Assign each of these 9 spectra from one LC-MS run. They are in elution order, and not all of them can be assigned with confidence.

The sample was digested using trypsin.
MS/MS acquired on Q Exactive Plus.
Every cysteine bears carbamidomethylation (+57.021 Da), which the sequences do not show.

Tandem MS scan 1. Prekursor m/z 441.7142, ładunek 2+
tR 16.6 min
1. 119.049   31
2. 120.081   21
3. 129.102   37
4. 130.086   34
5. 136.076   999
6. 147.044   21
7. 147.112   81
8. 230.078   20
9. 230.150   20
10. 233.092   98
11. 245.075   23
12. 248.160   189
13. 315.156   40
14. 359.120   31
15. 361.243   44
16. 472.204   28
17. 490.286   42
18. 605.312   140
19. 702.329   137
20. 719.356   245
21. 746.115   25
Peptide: YNDELTK (99%)
Peak assignments:
- 129.102: y1-H2O
- 130.086: y1-NH3
- 136.076: immonium Y
- 147.112: y1
- 230.078: int ND
- 230.150: y2-H2O
- 245.075: int DE
- 248.160: y2
- 359.120: int NDE
- 361.243: y3
- 472.204: int NDEL
- 490.286: y4
- 605.312: y5
- 702.329: y6-NH3
- 719.356: y6

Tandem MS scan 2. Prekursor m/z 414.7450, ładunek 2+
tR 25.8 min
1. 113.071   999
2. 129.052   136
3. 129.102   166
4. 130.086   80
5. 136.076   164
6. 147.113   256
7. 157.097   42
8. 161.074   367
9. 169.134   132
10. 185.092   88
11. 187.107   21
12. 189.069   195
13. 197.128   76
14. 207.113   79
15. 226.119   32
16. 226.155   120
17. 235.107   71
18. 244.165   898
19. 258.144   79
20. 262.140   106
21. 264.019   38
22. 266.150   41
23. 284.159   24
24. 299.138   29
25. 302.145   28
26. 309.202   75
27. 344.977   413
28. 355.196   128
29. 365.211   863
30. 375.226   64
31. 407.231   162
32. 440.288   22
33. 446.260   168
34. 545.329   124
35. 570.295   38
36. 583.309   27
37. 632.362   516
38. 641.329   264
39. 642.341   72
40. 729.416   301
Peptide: VPSVAIDK (99%)
Peak assignments:
- 129.102: y1-H2O
- 130.086: y1-NH3
- 147.113: y1
- 169.134: a2
- 197.128: b2
- 258.144: int SVA
- 262.140: y2
- 266.150: b3-H2O
- 284.159: b3
- 355.196: int PSVA
- 365.211: y7++
- 375.226: y3
- 446.260: y4
- 545.329: y5
- 583.309: int PSVAID
- 632.362: y6
- 729.416: y7

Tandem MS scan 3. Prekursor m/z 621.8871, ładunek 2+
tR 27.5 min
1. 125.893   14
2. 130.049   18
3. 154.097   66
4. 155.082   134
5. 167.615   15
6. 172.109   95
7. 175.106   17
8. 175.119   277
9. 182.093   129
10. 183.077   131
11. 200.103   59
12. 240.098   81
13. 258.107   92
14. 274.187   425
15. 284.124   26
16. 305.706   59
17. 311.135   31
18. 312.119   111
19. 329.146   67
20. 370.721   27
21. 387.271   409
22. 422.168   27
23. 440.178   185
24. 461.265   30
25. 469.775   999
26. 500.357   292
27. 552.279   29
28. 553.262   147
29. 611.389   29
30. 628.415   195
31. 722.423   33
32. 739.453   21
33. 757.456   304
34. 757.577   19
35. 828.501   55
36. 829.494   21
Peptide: no peptide assigned

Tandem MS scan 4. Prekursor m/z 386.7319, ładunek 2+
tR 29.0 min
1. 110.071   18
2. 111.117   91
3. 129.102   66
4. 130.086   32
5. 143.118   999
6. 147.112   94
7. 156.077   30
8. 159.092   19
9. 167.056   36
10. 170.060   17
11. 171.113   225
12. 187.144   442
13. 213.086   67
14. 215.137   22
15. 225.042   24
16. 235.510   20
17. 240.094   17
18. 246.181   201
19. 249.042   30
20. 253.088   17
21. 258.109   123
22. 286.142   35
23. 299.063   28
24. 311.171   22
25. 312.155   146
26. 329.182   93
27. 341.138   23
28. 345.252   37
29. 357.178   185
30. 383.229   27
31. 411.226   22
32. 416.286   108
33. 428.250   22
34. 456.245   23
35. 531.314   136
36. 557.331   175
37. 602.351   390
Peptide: GLADAVVK (95%)
Peak assignments:
- 129.102: y1-H2O
- 130.086: y1-NH3
- 143.118: a2
- 147.112: y1
- 171.113: b2
- 246.181: y2
- 258.109: int ADA
- 286.142: int DAV
- 329.182: a4
- 345.252: y3
- 357.178: b4
- 416.286: y4
- 531.314: y5
- 602.351: y6

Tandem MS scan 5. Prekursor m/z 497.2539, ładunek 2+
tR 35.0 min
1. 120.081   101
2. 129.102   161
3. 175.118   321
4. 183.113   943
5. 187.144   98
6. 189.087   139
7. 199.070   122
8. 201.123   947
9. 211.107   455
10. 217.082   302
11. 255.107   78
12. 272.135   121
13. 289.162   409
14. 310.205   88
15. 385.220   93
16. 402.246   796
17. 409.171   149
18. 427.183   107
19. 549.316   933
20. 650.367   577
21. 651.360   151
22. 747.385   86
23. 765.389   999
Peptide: EVDTFINR (99%)
Peak assignments:
- 120.081: immonium F
- 175.118: y1
- 189.087: int DT-CO
- 199.070: int DT-H2O
- 201.123: a2
- 211.107: b2-H2O
- 217.082: int DT
- 272.135: y2-NH3
- 289.162: y2
- 385.220: y3-NH3
- 402.246: y3
- 427.183: b4-H2O
- 549.316: y4
- 650.367: y5
- 747.385: y6-H2O
- 765.389: y6

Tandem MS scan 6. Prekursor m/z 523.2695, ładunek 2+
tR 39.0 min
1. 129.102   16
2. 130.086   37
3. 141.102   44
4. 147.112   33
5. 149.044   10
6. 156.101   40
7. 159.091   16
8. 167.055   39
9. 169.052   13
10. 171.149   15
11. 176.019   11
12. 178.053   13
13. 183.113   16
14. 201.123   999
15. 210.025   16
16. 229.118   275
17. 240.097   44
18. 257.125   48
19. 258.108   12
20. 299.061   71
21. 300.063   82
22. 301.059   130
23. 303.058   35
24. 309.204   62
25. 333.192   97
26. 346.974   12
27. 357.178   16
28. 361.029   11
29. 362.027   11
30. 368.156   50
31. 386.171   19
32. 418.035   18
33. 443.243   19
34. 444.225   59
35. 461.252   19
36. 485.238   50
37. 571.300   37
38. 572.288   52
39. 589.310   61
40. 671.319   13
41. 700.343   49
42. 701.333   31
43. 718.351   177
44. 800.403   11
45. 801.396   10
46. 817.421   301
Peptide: DIVEQQWK (98%)
Peak assignments:
- 129.102: y1-H2O
- 130.086: y1-NH3
- 147.112: y1
- 159.091: immonium W
- 201.123: a2
- 229.118: b2
- 240.097: int EQ-H2O
- 257.125: int QQ
- 258.108: int EQ
- 333.192: y2
- 357.178: int VEQ
- 443.243: y3-H2O
- 444.225: y3-NH3
- 461.252: y3
- 485.238: int VEQQ
- 571.300: y4-H2O
- 572.288: y4-NH3
- 589.310: y4
- 700.343: y5-H2O
- 701.333: y5-NH3
- 718.351: y5
- 800.403: y6-NH3
- 817.421: y6

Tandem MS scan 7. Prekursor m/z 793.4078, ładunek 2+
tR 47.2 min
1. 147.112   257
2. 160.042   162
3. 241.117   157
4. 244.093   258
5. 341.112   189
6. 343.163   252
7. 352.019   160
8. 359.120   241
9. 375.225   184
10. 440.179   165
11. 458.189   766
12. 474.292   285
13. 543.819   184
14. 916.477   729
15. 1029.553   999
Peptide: VDDGAVLNDNVVVEK (90%)
Peak assignments:
- 147.112: y1
- 244.093: int DGA
- 343.163: int LND
- 359.120: int DDGA
- 375.225: y3
- 440.179: b5-H2O
- 458.189: b5
- 474.292: y4
- 916.477: y8
- 1029.553: y9

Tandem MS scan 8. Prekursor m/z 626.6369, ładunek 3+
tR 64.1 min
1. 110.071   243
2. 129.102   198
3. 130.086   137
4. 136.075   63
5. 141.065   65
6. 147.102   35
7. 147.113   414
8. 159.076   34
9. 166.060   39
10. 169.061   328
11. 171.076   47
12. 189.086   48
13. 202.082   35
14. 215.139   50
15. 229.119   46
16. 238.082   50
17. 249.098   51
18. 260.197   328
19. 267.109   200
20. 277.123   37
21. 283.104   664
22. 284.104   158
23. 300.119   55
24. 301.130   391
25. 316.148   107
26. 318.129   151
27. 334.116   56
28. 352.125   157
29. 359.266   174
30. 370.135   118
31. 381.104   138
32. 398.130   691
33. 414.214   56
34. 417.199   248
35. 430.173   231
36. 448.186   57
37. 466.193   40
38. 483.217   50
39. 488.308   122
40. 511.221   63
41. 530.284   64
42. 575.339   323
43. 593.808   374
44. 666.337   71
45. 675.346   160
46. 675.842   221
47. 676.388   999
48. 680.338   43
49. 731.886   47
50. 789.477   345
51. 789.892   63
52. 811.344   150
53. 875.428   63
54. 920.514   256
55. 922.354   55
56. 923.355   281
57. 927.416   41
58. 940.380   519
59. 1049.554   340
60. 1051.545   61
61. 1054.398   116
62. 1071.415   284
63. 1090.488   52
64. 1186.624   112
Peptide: no confident match

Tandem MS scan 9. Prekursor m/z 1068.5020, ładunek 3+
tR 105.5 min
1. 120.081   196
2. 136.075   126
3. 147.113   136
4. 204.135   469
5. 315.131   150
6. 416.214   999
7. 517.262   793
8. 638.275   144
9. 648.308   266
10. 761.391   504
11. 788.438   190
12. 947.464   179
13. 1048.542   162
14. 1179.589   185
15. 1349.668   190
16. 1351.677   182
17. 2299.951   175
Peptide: NYDGDVQSDSIAQGFGSLGLMTSVLMTPDGK (90%)
Peak assignments:
- 120.081: immonium F
- 136.075: immonium Y
- 147.113: y1
- 204.135: y2
- 416.214: y4
- 517.262: y5
- 648.308: y6
- 761.391: y7
- 1048.542: y10
- 1179.589: y11
- 1349.668: y13